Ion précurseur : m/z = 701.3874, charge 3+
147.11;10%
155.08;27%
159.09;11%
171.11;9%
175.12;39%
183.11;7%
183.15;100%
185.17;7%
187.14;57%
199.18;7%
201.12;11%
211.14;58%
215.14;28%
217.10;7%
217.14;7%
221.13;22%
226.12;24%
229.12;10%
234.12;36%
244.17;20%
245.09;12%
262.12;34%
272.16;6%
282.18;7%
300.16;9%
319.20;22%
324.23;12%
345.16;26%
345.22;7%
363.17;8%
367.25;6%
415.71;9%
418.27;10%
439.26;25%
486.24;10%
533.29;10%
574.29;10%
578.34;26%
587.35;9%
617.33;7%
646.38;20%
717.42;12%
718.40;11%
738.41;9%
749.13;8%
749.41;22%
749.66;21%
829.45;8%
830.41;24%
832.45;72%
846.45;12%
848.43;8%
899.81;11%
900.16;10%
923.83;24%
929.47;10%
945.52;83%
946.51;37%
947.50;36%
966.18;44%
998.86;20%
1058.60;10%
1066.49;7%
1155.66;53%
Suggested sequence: TLGTMISSGVPILDALDVTAK (prob. 99%)
Modifications: none
Calculated mass: 2101.1341 Da
Precursor mass error: +3.0 ppm
Explained intensity: 55%
Backbone bonds with an ion: 14 of 20
Protein: Type IV pilus assembly protein PilC (pilC, Q1D0A0)
Residues: 289-309
Organism: Myxococcus xanthus
Measured neutral mass: 2101.140 Da
Identified fragments:
m/z 147.11: y1
m/z 171.11: int. LG
m/z 183.15: int. PI-CO
m/z 187.14: a2
m/z 201.12: y2-NH3
m/z 211.14: int. PI
m/z 215.14: b2
m/z 229.12: int. LD
m/z 244.17: a3
m/z 272.16: b3
m/z 300.16: int. LDA
m/z 319.20: y3
m/z 324.23: int. PIL
m/z 418.27: y4
m/z 439.26: int. PILD
m/z 486.24: b5-H2O
m/z 533.29: y5
m/z 578.34: y11++
m/z 617.33: b6
m/z 646.38: y6
m/z 717.42: y7
m/z 830.41: b9-H2O
m/z 832.45: y8
m/z 848.43: b9
m/z 929.47: b10-H2O
m/z 945.52: y9
m/z 1058.60: y10
m/z 1155.66: y11

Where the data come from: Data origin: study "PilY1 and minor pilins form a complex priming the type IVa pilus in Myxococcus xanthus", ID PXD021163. The biological material was derived from Myxococcus xanthus DK 1622. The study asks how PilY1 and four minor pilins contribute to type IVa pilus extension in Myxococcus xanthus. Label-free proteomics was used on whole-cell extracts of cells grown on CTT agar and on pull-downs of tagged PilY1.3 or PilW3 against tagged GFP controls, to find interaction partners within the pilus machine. Experimental condition: strain: DK1622 derivative. The peptides result from digestion with trypsin. Instrument = Q Exactive.